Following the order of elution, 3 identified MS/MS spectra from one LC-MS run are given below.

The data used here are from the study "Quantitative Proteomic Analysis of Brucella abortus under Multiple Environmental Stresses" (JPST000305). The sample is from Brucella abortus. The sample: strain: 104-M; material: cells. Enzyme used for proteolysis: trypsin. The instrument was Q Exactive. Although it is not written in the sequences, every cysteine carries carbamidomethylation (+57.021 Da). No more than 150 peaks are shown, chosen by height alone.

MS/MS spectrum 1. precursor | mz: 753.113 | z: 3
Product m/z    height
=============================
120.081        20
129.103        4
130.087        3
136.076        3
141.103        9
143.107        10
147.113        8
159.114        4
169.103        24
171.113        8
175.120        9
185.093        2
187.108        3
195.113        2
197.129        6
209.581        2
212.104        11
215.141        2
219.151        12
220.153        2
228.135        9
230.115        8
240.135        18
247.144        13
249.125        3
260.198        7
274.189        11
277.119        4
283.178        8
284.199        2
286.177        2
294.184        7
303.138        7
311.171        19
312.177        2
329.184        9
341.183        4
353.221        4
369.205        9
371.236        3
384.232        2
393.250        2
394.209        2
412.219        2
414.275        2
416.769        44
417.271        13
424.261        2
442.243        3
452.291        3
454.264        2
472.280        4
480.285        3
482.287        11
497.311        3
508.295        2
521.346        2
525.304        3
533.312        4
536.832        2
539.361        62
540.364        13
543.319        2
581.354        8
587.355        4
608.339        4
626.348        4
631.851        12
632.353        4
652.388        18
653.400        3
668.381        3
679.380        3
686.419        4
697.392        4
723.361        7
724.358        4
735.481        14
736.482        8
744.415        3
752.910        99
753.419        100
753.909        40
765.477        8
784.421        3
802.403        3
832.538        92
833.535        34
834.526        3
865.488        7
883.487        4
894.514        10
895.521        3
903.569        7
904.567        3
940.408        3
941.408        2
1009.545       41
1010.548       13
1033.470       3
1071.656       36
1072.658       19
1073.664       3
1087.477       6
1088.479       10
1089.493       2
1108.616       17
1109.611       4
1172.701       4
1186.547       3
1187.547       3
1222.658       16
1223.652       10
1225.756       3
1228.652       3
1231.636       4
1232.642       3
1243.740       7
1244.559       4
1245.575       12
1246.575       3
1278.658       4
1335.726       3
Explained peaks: 147.113 = y1, 539.361 = y5, 735.481 = y7, 832.538 = y8, 416.769 = y8(2+), 903.569 = y9, 452.291 = y9(2+), 1071.656 = y11, 1172.701 = y12, 1243.740 = y13, 230.115 = b3, 329.184 = b4, 543.319 = b6, 129.103 = y1-H2O, 130.087 = y1-NH3, 1225.756 = y13-H2O, 212.104 = b3-H2O, 311.171 = b4-H2O, 424.261 = b5-H2O, 525.304 = b6-H2O, 626.348 = b7-H2O, 697.392 = b8-H2O, 784.421 = b9-H2O, 883.487 = b10-H2O, 159.114 = internal SV-CO, 187.108 = internal SV, 195.113 = internal PP, 197.129 = internal PV, 215.141 = internal IT, 240.135 = internal PAA, 284.199 = internal VIA, 286.177 = internal IAT, 294.184 = internal PPV, 341.183 = internal ATPA, 393.250 = internal VPPV, 533.312 = internal PAAPPV, 587.355 = internal PPVPPV, 312.177 = b4-H2O isotope, 417.271 = y8(2+) isotope, 540.364 = y5 isotope, 736.482 = y7 isotope, 833.535 = y8 isotope, 904.567 = y9 isotope, 1072.658 = y11 isotope, 1073.664 = y11 2nd isotope
Candidate sequences:
1) AASVITTASVIATPAAPPVPPVVK, probability 90%
Bonds covered: 11 of 23
Species: Brucella abortus

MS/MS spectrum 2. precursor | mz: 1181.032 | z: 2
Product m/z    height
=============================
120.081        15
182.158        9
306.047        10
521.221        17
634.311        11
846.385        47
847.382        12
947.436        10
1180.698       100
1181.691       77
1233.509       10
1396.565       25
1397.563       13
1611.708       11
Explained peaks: 521.221 = y5, 634.311 = y6, 846.385 = y8, 947.436 = y9, 1233.509 = y12, 1396.565 = y13, 120.081 = imm F, 847.382 = y8 isotope, 1397.563 = y13 isotope
Candidate sequences:
1) GAFFADAATLYGNDTPDISGDDK, probability 90%
Bonds covered: 6 of 22
Species: Brucella abortus

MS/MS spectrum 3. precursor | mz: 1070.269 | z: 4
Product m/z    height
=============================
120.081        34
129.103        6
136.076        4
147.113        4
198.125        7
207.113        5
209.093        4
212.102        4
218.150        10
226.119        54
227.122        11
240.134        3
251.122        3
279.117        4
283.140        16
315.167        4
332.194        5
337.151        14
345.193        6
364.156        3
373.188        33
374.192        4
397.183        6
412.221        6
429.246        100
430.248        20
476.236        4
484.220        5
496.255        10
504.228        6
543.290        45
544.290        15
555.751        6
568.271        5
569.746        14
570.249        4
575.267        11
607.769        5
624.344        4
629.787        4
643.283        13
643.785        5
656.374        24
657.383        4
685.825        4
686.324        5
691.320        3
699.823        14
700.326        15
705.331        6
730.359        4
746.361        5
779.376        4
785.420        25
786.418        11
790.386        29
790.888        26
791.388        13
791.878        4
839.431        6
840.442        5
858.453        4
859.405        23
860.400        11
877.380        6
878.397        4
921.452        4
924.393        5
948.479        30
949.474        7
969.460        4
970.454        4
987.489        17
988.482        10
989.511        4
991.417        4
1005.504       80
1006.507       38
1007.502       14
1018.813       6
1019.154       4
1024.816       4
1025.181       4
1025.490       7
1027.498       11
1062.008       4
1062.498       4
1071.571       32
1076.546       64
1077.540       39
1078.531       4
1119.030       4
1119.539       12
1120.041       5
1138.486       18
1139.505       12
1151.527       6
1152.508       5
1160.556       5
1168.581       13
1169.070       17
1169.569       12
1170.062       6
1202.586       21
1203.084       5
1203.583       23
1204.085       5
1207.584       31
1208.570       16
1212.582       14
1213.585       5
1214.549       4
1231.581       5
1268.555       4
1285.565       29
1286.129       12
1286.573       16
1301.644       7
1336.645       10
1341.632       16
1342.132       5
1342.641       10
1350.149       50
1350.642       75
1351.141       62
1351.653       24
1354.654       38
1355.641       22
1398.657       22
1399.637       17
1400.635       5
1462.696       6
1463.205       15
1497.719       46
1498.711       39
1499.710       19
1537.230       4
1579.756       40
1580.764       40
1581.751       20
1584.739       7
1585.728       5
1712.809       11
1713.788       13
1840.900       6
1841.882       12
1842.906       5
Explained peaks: 147.113 = y1, 218.150 = y2, 332.194 = y3, 429.246 = y4, 543.290 = y5, 656.374 = y6, 785.420 = y7, 948.479 = y8, 1005.504 = y9, 1076.546 = y10, 1207.584 = y11, 1354.654 = y12, 1579.756 = y14, 790.386 = y14(2+), 240.134 = b3, 568.271 = b6, 705.331 = b7, 877.380 = b9, 991.417 = b10, 1138.486 = b11, 569.746 = b11(2+), 1285.565 = b12, 643.283 = b12(2+), 1398.657 = b13, 699.823 = b13(2+), 1497.719 = b14, 1584.739 = b15, 1712.809 = b16, 1840.900 = b17, 969.460 = b18(2+), 1062.008 = b20(2+), 1119.030 = b21(2+), 746.361 = b21(3+), 1168.581 = b22(2+), 779.376 = b22(3+), 1350.149 = b25(2+), 1462.696 = b27(2+), 129.103 = y1-H2O, 315.167 = y3-NH3, 412.221 = y4-NH3, 987.489 = y9-H2O, 1336.645 = y12-H2O, 337.151 = b4-NH3, 1268.555 = b12-NH3, 691.320 = b13-NH3(2+), 1203.583 = b23-NH3(2+), 1341.632 = b25-NH3(2+), 198.125 = internal PQ-CO, 212.102 = internal NP, 226.119 = internal PQ, 251.122 = internal FM-CO, 279.117 = internal FM, 283.140 = internal PAN, 373.188 = internal PQF, 397.183 = internal PGQN, 496.255 = internal PGQNV, 504.228 = internal PQFM, 575.267 = internal PQFMA, 120.081 = imm F, 136.076 = imm Y, 227.122 = internal PQ isotope, 374.192 = internal PQF isotope, 430.248 = y4 isotope, 544.290 = y5 isotope, 570.249 = b11(2+) isotope, 643.785 = b12(2+) isotope, 657.383 = y6 isotope, 700.326 = b13(2+) isotope, 786.418 = y7 isotope, 790.888 = y14(2+) isotope, 791.388 = y14(2+) 2nd isotope, 1006.507 = y9 isotope, 1007.502 = y9 2nd isotope, 1077.540 = y10 isotope, 1204.085 = b23-NH3(2+) isotope, 1286.573 = b12 isotope, 1342.132 = b25-NH3(2+) isotope, 1342.641 = b25-NH3(2+) 2nd isotope, 1350.642 = b25(2+) isotope, 1351.141 = b25(2+) 2nd isotope, 1351.653 = b25(2+) 3rd isotope, 1463.205 = b27(2+) isotope, 1498.711 = b14 isotope, 1499.710 = b14 2nd isotope, 1580.764 = y14 isotope
Candidate sequences:
1) APANVDHGDNFFLVSQKPGQNVSFEPQFMAGYELNPNAK, probability 99%
Bonds covered: 29 of 38
Species: Brucella abortus